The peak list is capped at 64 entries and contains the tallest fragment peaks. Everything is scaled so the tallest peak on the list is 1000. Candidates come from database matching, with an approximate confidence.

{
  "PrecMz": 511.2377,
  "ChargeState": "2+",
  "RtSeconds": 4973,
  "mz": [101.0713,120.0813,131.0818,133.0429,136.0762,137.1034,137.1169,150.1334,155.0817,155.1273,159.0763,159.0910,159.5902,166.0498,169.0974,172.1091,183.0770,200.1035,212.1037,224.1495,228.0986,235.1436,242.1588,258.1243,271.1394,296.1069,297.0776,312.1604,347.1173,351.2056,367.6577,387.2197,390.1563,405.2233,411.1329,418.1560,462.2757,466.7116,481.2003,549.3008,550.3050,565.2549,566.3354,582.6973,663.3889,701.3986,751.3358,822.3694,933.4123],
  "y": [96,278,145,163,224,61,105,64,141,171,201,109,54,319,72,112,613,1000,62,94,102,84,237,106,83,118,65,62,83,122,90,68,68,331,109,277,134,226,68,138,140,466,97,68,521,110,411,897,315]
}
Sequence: AQAWC[+57.0215]YSK[+8.0142] (99%)
PTMs: carbamidomethylation on C5 and a heavy SILAC label on K8
Formula: C39[13C]6H64N10[15N]2O13S
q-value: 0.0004
From protein: Ras-related protein Rab-7a (RAB7A, P51149)
Residues the ladder does not order: A1-Q2
Ions assigned:
155.1273	y1
242.1588	y2
405.2233	y3
565.2549	y4
751.3358	y5
822.3694	y6
200.1035	b2
271.1394	b3
137.1169	y1-H2O
224.1495	y2-H2O
367.6577	y5-NH3^2
933.4123	y7-NH3
466.7116	y7-H2O^2
183.0770	b2-NH3
172.1091	a2
258.1243	internal-AW
347.1173	internal-WC[+57.0215]
411.1329	internal-C[+57.0215]YS
418.1560	internal-AWC[+57.0215]
101.0713	imm. Q
133.0429	imm. C(cam)
136.0762	imm. Y
159.0910	imm. W

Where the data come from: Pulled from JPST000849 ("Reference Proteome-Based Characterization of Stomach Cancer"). This sample is of Homo sapiens origin. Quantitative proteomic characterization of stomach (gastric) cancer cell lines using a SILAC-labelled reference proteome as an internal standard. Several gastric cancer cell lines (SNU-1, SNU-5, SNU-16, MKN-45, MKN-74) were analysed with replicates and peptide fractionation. Experimental condition: strain: SNU-5; material: cells; health: stomach cancer; fraction: fraction 7. The enzyme used for digestion was trypsin. How were the spectra acquired? On Q Exactive, using HCD.